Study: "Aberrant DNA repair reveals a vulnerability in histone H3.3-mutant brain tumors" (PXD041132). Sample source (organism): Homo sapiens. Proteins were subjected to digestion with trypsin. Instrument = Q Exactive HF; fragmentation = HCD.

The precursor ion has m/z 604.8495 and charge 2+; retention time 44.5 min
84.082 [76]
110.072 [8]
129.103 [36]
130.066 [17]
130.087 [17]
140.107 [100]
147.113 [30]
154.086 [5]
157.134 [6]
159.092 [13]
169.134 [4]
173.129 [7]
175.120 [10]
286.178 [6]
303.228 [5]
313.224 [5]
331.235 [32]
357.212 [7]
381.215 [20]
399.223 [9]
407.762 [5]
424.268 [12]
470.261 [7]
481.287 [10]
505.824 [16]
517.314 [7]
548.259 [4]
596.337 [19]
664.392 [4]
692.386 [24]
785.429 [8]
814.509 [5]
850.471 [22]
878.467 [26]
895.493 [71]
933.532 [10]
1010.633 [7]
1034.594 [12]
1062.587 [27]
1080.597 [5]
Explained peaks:
mz,ion
147.11,y1
331.24,y2
517.31,y3
785.43,y6
424.27,b4
481.29,b5
692.39,b7
878.47,b8
1062.59,b9
129.10,y1-H2O
130.09,y1-NH3
313.22,y2-H2O
664.39,a7
850.47,a8
1034.59,a9
596.34,precursor-NH3 2+
84.08,imm K-NH3
159.09,imm W
Possible peptides: {"RGPLGPNWK[Propionyl]K": "90%"}
PTMs: propionylation on K9 | Intensity explained: 53% | Precursor neutral mass: 1207.684 Da